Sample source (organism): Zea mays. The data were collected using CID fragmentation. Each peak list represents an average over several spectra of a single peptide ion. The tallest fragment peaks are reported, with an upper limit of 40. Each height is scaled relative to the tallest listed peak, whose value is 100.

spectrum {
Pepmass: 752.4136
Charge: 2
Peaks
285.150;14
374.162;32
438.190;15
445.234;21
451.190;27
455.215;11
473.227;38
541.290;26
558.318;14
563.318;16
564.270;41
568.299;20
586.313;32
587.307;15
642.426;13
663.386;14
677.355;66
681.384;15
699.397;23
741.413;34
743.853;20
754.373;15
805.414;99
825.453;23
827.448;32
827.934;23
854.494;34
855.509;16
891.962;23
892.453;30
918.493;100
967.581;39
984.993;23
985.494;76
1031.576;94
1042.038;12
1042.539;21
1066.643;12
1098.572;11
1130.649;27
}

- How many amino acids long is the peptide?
  It has 13 residues.

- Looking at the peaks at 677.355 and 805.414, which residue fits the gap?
  The separation is 128.059, consistent with glutamine (Q) at residue mass 128.059.

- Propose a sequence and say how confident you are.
  1. STGQVLLQLLEM(+15.99)R (high, 99%)

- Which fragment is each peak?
  m/z 285.150: internal-GQV
m/z 374.162: b4+
m/z 445.234: a5+
m/z 451.190: y3+
m/z 455.215: b5-H2O+
m/z 473.227: b5+
m/z 558.318: a6+
m/z 564.270: y4+
m/z 568.299: b6-H2O+
m/z 586.313: b6+
m/z 587.307: b6+ 13C
m/z 677.355: y5+
m/z 681.384: b7-H2O+
m/z 699.397: b7+
m/z 741.413: y6-CH4SO+
m/z 805.414: y6+
m/z 827.448: b8+
m/z 854.494: y7-CH4SO+
m/z 855.509: y7-CH4SO+ 13C
m/z 918.493: y7+
m/z 967.581: y8-CH4SO+
m/z 1031.576: y8+
m/z 1066.643: y9-CH4SO+
m/z 1130.649: y9+

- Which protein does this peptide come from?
  Small ribosomal subunit protein uS4c (rps4, P02355), residues 78 to 90.

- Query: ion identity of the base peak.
  The ion y7+ gives the peak at m/z 918.493; it corresponds to the last 7 residues (LQLLEMR), charge 1+.

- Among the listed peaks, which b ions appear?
  b4, b5, b6, b7 and b8.